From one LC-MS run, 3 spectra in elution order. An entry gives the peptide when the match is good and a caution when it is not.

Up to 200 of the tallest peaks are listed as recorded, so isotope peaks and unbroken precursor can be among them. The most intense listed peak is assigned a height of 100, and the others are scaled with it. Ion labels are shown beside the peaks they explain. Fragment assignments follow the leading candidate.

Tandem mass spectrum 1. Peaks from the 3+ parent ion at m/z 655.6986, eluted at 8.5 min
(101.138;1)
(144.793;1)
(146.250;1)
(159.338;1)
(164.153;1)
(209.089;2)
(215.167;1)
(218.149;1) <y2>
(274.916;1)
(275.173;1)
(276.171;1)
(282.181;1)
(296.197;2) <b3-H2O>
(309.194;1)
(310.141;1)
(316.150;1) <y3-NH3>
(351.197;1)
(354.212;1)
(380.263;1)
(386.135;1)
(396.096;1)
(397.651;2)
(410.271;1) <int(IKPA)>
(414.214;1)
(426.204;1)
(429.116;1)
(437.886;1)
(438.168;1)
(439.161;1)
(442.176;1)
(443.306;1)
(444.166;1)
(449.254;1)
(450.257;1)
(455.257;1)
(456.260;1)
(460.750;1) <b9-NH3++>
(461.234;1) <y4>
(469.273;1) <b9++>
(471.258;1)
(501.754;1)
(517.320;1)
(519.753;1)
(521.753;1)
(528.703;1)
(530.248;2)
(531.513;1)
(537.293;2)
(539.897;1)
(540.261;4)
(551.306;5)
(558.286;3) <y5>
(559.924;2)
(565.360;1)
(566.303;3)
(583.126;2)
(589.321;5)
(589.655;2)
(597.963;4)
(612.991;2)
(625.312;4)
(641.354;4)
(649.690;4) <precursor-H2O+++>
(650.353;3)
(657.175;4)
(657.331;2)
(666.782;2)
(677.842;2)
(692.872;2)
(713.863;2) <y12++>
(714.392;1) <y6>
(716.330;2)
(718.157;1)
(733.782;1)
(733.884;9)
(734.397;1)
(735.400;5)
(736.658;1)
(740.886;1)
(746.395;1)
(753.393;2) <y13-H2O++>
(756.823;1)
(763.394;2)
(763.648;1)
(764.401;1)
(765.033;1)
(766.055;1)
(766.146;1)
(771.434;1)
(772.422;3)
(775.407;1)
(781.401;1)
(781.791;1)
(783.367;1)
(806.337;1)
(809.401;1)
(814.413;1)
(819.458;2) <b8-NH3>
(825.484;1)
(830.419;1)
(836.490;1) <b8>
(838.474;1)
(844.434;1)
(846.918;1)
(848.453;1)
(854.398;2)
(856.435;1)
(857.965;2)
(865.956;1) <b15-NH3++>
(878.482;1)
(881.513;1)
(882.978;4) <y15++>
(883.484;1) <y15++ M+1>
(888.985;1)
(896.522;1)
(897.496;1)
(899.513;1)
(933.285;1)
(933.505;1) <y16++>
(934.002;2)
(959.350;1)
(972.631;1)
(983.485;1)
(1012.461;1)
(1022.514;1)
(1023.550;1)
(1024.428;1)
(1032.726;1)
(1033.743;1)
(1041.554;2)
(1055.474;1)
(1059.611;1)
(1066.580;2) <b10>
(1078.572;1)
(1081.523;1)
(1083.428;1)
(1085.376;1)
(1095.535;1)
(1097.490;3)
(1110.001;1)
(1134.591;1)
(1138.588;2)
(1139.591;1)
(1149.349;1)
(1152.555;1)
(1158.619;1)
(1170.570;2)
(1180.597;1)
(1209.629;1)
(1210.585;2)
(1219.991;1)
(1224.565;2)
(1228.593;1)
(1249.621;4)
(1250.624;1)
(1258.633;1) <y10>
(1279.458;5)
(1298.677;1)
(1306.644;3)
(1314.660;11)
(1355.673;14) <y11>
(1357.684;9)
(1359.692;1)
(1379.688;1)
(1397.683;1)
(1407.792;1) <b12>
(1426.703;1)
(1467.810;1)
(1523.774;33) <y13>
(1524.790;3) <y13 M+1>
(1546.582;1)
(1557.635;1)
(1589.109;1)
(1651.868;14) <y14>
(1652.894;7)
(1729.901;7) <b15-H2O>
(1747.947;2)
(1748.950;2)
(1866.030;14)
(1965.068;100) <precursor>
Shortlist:
1) VTIKPAPETEK(+57.02)RPQDAK [low, 55%]
2) VTIKPAPETE(+57.02)KRPQDAK [very low, 10%]
These differ only in where the modification sits.

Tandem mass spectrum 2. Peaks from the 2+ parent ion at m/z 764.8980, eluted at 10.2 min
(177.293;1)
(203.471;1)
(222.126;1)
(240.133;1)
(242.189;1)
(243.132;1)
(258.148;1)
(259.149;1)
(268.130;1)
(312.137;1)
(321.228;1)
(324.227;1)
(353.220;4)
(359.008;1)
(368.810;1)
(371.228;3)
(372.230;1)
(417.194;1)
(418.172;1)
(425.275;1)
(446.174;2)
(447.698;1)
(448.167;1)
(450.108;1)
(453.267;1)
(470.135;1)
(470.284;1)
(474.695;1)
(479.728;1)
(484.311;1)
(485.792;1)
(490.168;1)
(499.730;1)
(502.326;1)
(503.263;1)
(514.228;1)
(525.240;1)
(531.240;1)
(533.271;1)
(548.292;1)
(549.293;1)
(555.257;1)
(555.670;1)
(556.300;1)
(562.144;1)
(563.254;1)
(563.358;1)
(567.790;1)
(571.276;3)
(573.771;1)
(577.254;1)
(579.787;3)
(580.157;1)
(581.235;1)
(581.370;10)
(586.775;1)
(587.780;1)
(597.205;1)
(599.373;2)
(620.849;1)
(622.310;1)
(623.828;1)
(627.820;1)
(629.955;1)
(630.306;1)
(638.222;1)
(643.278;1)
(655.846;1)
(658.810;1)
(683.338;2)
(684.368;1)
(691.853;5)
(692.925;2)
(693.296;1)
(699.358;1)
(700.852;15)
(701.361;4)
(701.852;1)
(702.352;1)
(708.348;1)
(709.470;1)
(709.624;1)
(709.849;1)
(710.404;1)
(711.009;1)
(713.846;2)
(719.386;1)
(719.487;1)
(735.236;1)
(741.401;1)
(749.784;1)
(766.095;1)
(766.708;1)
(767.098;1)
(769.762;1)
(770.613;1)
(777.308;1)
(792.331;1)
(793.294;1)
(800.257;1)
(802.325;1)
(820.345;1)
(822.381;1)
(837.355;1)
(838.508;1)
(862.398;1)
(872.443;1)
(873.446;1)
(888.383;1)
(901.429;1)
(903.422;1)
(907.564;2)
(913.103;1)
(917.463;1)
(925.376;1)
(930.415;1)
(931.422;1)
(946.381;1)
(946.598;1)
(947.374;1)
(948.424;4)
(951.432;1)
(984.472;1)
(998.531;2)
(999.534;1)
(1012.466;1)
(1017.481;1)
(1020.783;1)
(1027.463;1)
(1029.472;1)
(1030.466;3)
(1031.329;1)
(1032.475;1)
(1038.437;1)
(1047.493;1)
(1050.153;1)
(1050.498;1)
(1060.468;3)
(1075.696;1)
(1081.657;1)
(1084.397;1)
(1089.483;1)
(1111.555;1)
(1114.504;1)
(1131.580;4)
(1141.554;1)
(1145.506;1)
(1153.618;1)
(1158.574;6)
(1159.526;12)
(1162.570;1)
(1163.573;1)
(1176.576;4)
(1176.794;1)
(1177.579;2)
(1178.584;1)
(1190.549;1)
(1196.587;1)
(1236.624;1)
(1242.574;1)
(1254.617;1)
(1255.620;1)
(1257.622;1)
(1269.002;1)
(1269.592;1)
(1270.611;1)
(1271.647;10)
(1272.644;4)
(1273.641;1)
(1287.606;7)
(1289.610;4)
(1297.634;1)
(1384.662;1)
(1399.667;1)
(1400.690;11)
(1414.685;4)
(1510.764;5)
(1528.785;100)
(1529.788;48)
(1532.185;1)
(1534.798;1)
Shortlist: no confident match

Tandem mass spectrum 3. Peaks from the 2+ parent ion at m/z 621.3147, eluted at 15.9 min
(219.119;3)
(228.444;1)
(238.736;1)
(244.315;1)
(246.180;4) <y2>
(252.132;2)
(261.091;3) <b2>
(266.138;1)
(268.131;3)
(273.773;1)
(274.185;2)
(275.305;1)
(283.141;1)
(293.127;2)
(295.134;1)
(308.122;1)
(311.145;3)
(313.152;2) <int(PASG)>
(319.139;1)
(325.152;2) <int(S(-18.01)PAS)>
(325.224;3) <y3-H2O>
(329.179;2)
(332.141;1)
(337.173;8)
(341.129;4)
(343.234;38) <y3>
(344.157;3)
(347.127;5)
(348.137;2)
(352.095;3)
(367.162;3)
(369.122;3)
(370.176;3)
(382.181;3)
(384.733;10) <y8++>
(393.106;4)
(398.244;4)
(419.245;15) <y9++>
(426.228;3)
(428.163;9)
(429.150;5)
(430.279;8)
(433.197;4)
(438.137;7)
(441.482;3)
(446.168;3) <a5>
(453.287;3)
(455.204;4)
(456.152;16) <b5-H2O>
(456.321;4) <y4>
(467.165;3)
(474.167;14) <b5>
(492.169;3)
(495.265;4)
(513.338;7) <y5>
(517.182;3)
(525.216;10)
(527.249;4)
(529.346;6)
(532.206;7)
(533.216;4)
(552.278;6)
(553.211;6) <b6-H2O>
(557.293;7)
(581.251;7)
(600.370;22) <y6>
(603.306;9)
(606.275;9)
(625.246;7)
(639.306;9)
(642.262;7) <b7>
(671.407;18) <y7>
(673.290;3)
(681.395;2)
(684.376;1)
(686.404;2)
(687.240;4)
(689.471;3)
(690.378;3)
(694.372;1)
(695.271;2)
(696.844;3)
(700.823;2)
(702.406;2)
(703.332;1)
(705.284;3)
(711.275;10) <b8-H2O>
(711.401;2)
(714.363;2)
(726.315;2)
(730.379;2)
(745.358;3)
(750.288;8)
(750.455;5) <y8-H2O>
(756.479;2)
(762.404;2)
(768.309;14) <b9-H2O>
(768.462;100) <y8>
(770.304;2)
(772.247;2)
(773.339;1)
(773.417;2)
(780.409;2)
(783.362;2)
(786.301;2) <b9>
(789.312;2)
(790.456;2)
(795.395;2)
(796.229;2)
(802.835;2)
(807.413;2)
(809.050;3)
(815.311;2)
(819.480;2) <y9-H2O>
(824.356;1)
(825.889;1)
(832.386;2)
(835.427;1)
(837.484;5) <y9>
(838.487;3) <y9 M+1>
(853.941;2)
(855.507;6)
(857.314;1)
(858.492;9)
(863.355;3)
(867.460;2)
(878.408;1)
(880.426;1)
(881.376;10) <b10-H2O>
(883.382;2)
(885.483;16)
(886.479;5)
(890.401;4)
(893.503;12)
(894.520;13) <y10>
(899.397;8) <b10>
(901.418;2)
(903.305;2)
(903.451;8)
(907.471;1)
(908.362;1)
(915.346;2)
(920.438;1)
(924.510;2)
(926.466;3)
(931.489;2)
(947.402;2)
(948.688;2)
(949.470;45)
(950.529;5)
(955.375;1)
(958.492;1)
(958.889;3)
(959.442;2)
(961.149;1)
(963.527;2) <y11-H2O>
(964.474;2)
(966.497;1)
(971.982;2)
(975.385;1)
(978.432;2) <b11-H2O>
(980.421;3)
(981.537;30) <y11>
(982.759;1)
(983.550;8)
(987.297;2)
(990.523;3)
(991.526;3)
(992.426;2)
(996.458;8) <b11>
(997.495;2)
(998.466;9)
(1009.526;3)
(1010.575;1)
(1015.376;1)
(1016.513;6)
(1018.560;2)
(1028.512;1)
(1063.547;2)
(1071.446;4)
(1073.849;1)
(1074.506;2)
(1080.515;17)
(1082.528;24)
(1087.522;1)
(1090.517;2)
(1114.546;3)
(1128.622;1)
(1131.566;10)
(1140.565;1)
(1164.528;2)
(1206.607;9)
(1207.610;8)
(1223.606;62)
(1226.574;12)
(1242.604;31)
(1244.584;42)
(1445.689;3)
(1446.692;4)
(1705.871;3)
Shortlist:
1) EMSGS(-18.01)PASGIPVK [moderate, 80%]
2) EMS(-18.01)GSPASGIPVK [very low, 5%]
These differ only in where the modification sits.

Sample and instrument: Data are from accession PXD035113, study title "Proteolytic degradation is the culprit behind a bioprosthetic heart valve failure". Source organism: Homo sapiens. Leaflet tissue homogenised in T-PER with protease inhibitors, acetone precipitation, urea, DTT/iodoacetamide, trypsin digestion, C18 ZipTip desalting; nanoUHPLC C18 (Bruker Fifteen column), timsTOF Pro DDA-PASEF, positive mode. The sample was digested using trypsin.